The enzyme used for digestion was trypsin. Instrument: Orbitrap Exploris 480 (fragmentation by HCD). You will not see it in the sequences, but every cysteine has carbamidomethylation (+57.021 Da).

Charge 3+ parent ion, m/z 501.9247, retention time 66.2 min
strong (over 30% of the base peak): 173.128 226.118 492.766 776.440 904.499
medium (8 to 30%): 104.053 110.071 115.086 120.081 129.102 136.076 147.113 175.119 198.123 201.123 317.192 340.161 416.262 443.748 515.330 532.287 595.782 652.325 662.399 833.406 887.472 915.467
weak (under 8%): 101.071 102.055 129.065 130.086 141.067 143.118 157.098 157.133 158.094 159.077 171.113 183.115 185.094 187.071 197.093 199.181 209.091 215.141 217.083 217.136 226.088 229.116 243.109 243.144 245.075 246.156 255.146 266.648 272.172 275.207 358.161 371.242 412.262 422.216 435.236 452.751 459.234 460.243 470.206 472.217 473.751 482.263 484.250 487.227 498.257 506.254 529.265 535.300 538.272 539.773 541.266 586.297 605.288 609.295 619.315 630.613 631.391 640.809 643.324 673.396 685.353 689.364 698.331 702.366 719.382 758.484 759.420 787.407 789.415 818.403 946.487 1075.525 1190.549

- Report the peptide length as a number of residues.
  Its length is 12 residues.

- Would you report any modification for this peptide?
  No, there is none to report.

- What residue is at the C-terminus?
  Residue: lysine (K).

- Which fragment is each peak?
  147.113 → y1
275.207 → y2
412.262 → y3
833.406 → y6
946.487 → y7
473.751 → y7^2
1075.525 → y8
538.272 → y8^2
1190.549 → y9
595.782 → y9^2
652.325 → y10^2
201.123 → b2
129.102 → y1-H2O
130.086 → y1-NH3
198.123 → y3-NH3^2
529.265 → y8-H2O^2
643.324 → y10-H2O^2
183.115 → b2-H2O
173.128 → a2
358.161 → internal LDE
102.055 → Imm-E
110.071 → Imm-H
120.081 → Imm-F

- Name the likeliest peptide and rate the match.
  SLLDELCNFHKK
ID confidence: very strong
Likely also present: NGLHLPSYSPYPR, 3+, precursor 500.93. Ions: y1 175.119, y2 272.172, b4 422.216, y3 435.236, y4 532.287, b5 535.300, y5 619.315, b7 719.382